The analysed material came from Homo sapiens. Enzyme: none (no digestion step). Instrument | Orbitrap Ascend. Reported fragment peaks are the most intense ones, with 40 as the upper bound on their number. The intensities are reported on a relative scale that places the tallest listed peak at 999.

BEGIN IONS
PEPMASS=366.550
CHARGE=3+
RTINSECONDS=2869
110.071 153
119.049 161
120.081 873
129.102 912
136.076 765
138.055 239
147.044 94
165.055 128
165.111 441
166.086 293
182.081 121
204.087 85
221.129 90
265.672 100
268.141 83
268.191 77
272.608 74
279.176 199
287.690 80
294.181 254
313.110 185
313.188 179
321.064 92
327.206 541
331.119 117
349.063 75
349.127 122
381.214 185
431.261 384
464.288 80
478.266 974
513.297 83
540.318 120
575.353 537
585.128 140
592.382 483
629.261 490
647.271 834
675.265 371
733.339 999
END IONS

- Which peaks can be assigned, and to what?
  166.086 -> y1, 294.181 -> y2, 381.214 -> y3, 478.266 -> y4, 129.102 -> b2²⁺, 313.188 -> int. PSK, 120.081 -> imm(F), 136.076 -> imm(Y)

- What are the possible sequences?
  KKYSLPSKF, 99%

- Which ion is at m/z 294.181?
  m/z 294.181: y2, the last 2 residues (KF), charge 1+.